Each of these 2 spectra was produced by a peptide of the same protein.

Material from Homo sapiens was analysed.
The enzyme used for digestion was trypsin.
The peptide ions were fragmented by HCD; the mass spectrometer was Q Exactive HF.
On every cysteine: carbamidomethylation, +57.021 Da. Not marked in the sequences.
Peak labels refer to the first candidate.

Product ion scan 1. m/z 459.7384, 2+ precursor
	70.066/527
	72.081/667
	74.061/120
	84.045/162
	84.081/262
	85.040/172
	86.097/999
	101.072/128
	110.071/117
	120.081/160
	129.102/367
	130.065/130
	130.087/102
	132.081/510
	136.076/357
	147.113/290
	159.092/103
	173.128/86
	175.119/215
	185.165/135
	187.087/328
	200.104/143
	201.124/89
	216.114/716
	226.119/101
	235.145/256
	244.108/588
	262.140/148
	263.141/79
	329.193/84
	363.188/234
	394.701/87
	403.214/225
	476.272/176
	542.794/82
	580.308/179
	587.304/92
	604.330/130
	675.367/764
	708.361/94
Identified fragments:
  147.113 y1
  262.140 y2
  363.188 y3
  476.272 y4
  604.330 y5
  675.367 y6
  244.108 b2
  129.102 y1-H2O
  130.087 y1-NH3
  587.304 y5-NH3
  216.114 a2
  200.104 int. AQ
  74.061 immonium T
  84.045 immonium Q-NH3
  84.081 immonium K-NH3
  86.097 immonium L/I
  101.072 immonium Q
  159.092 immonium W
Top hit: GWAQLTDK (prob. 0.99)

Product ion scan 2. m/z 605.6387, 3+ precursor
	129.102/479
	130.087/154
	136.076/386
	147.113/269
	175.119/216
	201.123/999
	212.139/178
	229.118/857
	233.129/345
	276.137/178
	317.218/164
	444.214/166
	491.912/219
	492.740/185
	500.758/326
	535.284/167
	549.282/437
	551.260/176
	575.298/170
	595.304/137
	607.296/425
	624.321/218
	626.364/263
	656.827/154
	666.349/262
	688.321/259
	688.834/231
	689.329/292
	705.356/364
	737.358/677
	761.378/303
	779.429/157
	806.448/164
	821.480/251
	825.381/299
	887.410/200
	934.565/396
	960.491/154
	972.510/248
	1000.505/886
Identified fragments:
  175.119 y1
  551.260 y5
  276.137 y5++
  688.321 y6
  825.381 y7
  607.296 y11++
  688.834 y12++
  737.358 y13++
  229.118 b2
  624.321 y6-CH4SO
  575.298 y11-CH4SO++
  705.356 y13-CH4SO++
  972.510 b9-H2O
  761.378 b14-H2O++
  201.123 a2
  136.076 immonium Y
Top hit: DLLPYGFAIHHAGM(ox)TR (prob. 0.99)

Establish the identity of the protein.
U5 small nuclear ribonucleoprotein 200 kDa helicase (SNRNP200, O75643).